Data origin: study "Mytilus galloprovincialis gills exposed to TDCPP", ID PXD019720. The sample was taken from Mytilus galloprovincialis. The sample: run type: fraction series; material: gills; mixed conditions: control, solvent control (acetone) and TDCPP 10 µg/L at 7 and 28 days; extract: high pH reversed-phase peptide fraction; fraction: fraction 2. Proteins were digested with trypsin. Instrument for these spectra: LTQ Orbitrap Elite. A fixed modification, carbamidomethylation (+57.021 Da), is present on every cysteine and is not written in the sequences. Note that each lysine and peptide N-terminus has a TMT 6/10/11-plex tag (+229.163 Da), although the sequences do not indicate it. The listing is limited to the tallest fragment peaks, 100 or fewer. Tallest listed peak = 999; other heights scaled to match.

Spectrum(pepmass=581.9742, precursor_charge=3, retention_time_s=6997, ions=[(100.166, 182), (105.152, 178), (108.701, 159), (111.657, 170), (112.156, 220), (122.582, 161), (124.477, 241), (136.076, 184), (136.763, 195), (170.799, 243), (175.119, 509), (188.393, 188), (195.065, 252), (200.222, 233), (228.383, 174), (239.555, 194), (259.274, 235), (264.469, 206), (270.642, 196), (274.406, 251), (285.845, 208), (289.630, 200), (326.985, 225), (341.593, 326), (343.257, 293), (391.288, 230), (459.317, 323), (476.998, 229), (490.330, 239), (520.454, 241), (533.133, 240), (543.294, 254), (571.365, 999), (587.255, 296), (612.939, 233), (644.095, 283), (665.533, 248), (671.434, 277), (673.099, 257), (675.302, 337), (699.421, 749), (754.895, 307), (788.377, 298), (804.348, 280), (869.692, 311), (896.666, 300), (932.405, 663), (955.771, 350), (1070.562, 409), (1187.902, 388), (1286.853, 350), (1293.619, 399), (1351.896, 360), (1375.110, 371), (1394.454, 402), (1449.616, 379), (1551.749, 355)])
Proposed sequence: LLDQIQENEQER
ID confidence: 99%
Alternative assignments: none found
Modified residues: only the fixed ones
Monoisotopic mass: 1742.9002 Da
Error: +0.3 ppm
Share of listed intensity explained: 23%
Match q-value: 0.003
Protein match: Cilia- and flagella-associated protein 45 (MGAL_10B036346, A0A8B6EZW6)
Residues: 271-282
Organism: Mytilus galloprovincialis
Measured neutral mass: 1742.901 Da
Marked peaks: 571.365 [b3]; 699.421 [b4]; 932.405 [y7]; 175.119 [y1]; 675.302 [y5]; 343.257 [b1]; 804.348 [y6]